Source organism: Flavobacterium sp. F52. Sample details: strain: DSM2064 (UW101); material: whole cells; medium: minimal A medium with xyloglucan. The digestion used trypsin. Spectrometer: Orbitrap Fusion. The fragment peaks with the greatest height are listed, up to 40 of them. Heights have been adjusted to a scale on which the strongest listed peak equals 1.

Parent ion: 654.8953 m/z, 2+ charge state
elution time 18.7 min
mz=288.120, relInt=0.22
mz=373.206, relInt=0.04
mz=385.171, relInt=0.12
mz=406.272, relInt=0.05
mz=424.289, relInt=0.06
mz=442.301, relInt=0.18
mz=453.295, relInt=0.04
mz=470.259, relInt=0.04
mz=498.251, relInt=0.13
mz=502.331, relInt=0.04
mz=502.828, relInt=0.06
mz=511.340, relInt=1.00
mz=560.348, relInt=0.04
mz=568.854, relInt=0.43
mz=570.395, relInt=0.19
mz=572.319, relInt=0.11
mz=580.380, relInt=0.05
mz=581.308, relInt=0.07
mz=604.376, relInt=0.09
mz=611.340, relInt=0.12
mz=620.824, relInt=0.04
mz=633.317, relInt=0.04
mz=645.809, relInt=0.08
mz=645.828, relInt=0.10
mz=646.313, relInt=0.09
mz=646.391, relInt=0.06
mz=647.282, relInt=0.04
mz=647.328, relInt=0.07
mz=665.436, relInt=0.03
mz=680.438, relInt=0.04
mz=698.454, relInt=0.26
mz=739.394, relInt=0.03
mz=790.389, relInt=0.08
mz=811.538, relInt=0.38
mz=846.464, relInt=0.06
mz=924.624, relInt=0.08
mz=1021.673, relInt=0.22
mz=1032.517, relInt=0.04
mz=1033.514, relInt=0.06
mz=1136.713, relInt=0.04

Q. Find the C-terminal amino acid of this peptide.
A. K = lysine.

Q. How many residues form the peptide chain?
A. 12 residues in total.

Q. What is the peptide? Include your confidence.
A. TADPIIQKPVVK
Probability: 0.99
Not ruled out: none close

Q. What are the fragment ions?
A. y4 = 442.30; y5 = 570.40; y6 = 698.45; y7 = 811.54; y7 2+ = 406.27; y8 = 924.62; y9 = 1021.67; y9 2+ = 511.34; y10 = 1136.71; y10 2+ = 568.85; y11 2+ = 604.38; b3 = 288.12; b4 = 385.17; b5 = 498.25; b6 = 611.34; b7 = 739.39; y4-H2O = 424.29; y9-NH3 2+ = 502.83; y10-NH3 2+ = 560.35; a5 = 470.26; p-NH3 2+ = 646.39; PIIQK internal = 580.38

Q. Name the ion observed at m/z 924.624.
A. m/z 924.624: y8, the last 8 residues (IIQKPVVK), charge 1+.

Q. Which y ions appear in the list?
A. y4, y5, y6, y7, y8, y9, y10 and y11.

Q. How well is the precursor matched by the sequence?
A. That is an error of -4.0 ppm, since the calculated m/z is 654.8979.

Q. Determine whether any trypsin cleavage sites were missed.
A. Missed cleavages: none.